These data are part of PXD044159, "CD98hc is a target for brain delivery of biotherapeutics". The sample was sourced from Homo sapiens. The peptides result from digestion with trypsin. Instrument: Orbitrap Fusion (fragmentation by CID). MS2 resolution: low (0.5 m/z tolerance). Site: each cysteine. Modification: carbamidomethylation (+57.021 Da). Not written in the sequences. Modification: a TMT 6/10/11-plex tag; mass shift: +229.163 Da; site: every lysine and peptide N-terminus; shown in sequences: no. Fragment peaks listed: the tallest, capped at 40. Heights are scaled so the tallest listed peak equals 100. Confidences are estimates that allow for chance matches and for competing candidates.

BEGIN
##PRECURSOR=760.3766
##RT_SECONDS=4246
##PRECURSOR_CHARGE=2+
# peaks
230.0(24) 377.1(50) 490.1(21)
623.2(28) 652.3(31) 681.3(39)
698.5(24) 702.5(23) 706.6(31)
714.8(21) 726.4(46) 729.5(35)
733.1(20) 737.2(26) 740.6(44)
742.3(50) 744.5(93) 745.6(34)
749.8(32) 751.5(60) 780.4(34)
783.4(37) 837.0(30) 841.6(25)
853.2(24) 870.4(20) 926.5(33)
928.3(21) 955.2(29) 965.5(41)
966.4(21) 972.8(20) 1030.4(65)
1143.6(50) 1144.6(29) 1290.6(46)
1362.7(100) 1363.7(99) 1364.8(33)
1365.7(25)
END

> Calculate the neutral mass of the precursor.
Using (m/z − 1.00728) × 2, the mass is 1518.739 Da.

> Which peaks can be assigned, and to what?
y3 (623.2), y4 (783.4), y5 (870.4), y6 (1030.4), y7 (1143.6), b1 (377.1), b2 (490.1), b4 (737.2), y5-NH3 (853.2), prec-H2O²⁺ (751.5)

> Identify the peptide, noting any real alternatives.
FLCSCCSK - 99%

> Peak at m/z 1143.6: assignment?
Peak m/z 1143.6 -> y7: the last 7 residues (LCSCCSK), charge 1+.